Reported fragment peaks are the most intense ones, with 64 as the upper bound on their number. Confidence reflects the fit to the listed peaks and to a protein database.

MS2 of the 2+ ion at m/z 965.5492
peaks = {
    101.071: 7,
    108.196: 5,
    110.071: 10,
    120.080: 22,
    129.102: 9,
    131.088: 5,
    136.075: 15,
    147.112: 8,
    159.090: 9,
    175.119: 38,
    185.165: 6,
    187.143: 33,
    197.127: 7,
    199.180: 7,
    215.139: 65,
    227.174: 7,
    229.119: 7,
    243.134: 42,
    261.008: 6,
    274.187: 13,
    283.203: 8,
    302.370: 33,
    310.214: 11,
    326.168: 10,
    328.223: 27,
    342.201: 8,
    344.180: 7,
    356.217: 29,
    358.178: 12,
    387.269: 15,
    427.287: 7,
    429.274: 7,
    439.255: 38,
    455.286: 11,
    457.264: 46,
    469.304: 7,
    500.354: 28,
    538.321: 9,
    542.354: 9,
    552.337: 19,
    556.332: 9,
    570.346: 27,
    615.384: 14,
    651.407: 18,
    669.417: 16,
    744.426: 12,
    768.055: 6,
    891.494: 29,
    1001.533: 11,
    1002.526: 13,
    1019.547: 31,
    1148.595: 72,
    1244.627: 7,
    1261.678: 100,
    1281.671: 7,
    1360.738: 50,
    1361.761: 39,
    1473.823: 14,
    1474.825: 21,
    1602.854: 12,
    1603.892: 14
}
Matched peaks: 175.12 (y1+ +R), 274.19 (y2+ +V), 387.27 (y3+ +L), 500.35 (y4+ +L), 615.38 (y5+ +D), 744.43 (y6+ +E), 891.49 (y7+ +F), 1019.55 (y8+ +Q), 1148.60 (y9+ +E), 1261.68 (y10+ +I), 1360.74 (y11+ +V), 1473.82 (y12+ +L), 1602.85 (y13+ +E), 215.14 (b2+ +TL), 328.22 (b3+ +L), 457.26 (b4+ +E), 570.35 (b5+ +L), 669.42 (b6+ +V), 1001.53 (y8-H2O+), 1002.53 (y8-NH3+), 1244.63 (y10-NH3+), 197.13 (b2-H2O+), 310.21 (b3-H2O+), 439.26 (b4-H2O+), 552.34 (b5-H2O+), 651.41 (b6-H2O+), 187.14 (a2+), 429.27 (a4+), 542.35 (a5+), 199.18 (internal LL-CO), 227.17 (internal LL), 229.12 (internal DL), 243.13 (internal LE), 342.20 (internal ELV), 356.22 (internal LLE), 455.29 (internal LELV), 469.30 (internal LLEL), 101.07 (imm(Q)), 120.08 (imm(F)), 1361.76 (y11+ M+1), 1474.83 (y12+ M+1)
Candidate: TLLELVIEQFEDLLVR
How sure: 0.99
Elemental formula: C89H148N20O27; Intensity explained: 84%; Cleavages seen: 14 of 15; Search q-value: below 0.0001; Precursor neutral mass: 1929.084 Da

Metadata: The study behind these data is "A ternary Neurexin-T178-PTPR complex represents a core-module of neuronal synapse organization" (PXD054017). The study covers Mus musculus and Rattus norvegicus. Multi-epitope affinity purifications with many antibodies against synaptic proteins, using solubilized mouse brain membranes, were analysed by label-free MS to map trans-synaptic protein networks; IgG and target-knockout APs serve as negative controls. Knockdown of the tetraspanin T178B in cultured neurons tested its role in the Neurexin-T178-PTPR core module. Recorded for this sample: material: brain membrane fraction; treatment: none (input membranes); method: Q Exactive HF-X, HCD top25. Protease: trypsin. The fragmentation method was HCD.